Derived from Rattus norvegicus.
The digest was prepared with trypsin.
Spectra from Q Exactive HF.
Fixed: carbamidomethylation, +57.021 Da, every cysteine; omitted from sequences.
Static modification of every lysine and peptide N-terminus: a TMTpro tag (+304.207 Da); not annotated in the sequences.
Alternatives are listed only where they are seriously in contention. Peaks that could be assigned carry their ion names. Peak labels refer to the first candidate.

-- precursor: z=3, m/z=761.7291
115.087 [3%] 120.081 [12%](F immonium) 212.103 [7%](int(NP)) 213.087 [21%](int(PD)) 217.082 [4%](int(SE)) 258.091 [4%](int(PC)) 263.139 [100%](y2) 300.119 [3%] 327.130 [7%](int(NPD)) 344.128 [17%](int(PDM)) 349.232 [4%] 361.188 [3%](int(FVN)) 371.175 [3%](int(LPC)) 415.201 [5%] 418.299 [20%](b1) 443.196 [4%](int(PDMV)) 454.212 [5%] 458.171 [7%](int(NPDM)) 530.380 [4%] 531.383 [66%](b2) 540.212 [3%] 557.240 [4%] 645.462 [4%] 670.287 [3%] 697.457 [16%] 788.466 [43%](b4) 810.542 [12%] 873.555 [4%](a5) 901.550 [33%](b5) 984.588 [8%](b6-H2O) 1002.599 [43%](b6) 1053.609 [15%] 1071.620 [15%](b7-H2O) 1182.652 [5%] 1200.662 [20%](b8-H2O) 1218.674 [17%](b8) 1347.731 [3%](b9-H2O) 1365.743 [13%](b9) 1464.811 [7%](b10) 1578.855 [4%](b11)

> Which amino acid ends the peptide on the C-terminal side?
That is phenylalanine (F).

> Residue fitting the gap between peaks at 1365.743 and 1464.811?
The gap amounts to 99.068; the matching residue is valine (V) at residue mass 99.068.

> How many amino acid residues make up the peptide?
17 amino acid residues.

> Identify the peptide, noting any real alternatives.
ILPCLTSEFVNPDMVPF
Chance of being right: 0.99
Lower-ranked matches: none

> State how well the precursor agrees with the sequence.
theoretical_mz=761.7290; error=+0.1 ppm.

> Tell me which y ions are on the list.
y2.